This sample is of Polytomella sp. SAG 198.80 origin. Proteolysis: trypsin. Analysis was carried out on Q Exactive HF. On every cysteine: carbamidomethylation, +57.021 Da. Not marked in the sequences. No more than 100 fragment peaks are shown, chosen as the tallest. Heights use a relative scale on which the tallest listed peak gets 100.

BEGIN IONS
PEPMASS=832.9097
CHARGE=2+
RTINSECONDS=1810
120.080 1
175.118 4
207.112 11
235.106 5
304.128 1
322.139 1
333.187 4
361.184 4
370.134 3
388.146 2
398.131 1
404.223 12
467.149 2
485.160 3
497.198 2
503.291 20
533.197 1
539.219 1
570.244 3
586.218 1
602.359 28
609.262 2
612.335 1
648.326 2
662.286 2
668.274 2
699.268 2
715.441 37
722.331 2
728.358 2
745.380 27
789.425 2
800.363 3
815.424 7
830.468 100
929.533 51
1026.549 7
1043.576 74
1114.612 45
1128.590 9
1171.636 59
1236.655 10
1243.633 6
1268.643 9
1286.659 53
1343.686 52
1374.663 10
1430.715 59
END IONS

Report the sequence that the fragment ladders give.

Taking the precursor at m/z 832.9097 with its charge of 2+, we get a neutral mass of 1663.805 Da.

y ladder from the C-terminus, baseline water + proton = 19.018:
y1 175.118: +156.100 = R
y3 333.187: +158.069 = a gap, perhaps A + S, or G + T
y4 404.223: +71.036 = A
y5 503.291: +99.068 = V
y6 602.359: +99.068 = V
y7 715.441: +113.082 = L/I
y8 830.468: +115.027 = D
y9 929.533: +99.065 = V
y10 1043.576: +114.043 = N
y11 1114.612: +71.036 = A
y12 1171.636: +57.024 = G
y13 1286.659: +115.023 = tentatively D
y14 1343.686: +57.027 = G
y15 1430.715: +87.029 = S
From the last y ion up to MH+: 234.10 = a gap, perhaps A + Y, or F + S, or H + P

Stepping through the b ions from the N-terminus, beginning from a proton (1.007):
b2 235.106: +234.099 = a gap, perhaps A + Y, or F + S, or H + P
b3 322.139: +87.033 = S

Result: <gap 234.099>SG<gap 115.023>GANVDLVVA<gap 158.069>R, incomplete where a mass is shown. Read L as L or I.

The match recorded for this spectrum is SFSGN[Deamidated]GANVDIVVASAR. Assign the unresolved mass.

SF weighs 234.100, for the gap of 234.099.
N[Deamidated] weighs 115.027, for the gap of 115.023.
SA weighs 158.069, for the gap of 158.069.
Total: 1663.817 Da calculated, 1663.805 Da from the precursor.

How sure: almost certain
Peak labels:
120.080  Imm-F
175.118  y(1)
207.112  a(2)
235.106  b(2)
304.128  b(3)-H2O
322.139  b(3)
333.187  y(3)
404.223  y(4)
503.291  y(5)
533.197  b(6)-H2O
602.359  y(6)
715.441  y(7)
830.468  y(8)
929.533  y(9)
1026.549  y(10)-NH3
1043.576  y(10)
1114.612  y(11)
1171.636  y(12)
1268.643  y(13)-H2O
1286.659  y(13)
1343.686  y(14)
1430.715  y(15)